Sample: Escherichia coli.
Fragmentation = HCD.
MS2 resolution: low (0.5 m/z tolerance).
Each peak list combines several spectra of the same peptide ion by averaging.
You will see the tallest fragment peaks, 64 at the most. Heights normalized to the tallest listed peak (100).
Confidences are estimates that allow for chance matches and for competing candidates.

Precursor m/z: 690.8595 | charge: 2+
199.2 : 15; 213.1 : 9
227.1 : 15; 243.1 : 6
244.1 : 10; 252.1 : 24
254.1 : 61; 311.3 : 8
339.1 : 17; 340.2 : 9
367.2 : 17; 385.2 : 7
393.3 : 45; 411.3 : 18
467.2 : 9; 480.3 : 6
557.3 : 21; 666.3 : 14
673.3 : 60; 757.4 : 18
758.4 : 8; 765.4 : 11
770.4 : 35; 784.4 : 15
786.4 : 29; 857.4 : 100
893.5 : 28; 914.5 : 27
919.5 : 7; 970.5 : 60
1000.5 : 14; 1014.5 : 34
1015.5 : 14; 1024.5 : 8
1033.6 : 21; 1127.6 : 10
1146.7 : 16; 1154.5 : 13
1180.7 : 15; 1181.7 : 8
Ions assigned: {"y2 +GH": 213.1, "y6": 557.3, "y9 +GGV": 770.4, "y10 +S": 857.4, "y11 +L": 970.5, "y13 +AL": 1154.5, "b2 +EP": 227.1, "b4 +AL": 411.3, "b11": 1024.5, "y3-18": 252.1, "y4-18": 339.1, "b4-18": 393.3, "a2": 199.2}
Ranking:
* EPALLSGGVTVSGGH, firm, 98%
Calculated monoisotopic mass: 1379.7045 Da
Source protein: Outer membrane protein assembly factor BamB (bamB, P77774)
Species: Escherichia coli
Order taken from the database: E1-P2, A3-L4, G7-V9, T10-V11, S12-G13, G14-H15